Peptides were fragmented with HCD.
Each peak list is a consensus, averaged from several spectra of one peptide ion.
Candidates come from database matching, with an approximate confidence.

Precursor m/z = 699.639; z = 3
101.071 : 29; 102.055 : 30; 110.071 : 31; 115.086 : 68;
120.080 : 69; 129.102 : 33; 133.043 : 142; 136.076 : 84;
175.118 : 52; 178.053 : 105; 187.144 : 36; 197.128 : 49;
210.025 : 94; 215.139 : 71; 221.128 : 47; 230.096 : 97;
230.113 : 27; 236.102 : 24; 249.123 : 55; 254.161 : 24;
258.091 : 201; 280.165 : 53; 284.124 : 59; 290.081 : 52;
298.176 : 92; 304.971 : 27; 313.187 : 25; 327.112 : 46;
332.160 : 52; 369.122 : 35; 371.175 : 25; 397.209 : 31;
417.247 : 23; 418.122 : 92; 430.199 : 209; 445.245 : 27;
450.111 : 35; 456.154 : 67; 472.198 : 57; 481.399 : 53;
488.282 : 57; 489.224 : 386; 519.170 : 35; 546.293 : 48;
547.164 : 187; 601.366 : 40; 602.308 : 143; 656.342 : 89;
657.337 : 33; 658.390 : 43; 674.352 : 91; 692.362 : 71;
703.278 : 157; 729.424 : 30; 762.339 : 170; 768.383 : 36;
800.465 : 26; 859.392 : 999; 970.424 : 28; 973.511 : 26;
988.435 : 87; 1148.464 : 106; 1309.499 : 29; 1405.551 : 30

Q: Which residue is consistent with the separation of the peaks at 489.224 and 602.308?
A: The match is leucine or isoleucine (L/I): gap 113.084, residue mass 113.084.

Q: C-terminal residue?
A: C, cysteine.

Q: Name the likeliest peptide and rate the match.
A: LTTFTQPC(cam)C(cam)EPC(cam)LPRGC(cam) [high, 99%]

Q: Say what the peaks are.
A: 489.224 y4 | 602.308 y5 | 762.339 y6 | 859.392 y7 | 430.199 y7++ | 988.435 y8 | 1148.464 y9 | 1405.551 y11 | 703.278 y11++ | 215.139 b2 | 692.362 b6 | 472.198 y4-NH3 | 970.424 y8-H2O | 197.128 b2-H2O | 298.176 b3-H2O | 445.245 b4-H2O | 546.293 b5-H2O | 674.352 b6-H2O | 187.144 a2 | 221.128 internal-TF-CO | 230.096 internal-PC(cam)-CO | 230.113 internal-TQ | 249.123 internal-TF | 254.161 internal-PR | 258.091 internal-PC(cam) | 290.081 internal-C(cam)E | 371.175 internal-PC(cam)L | 418.122 internal-PC(cam)C(cam) | 450.111 internal-C(cam)C(cam)E | 547.164 internal-PC(cam)C(cam)E | 101.071 Q immonium | 102.055 E immonium | 120.080 F immonium | 133.043 C(cam) immonium

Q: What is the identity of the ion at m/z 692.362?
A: The ion b6 gives the peak at m/z 692.362; it corresponds to the first 6 residues (LTTFTQ), charge 1+.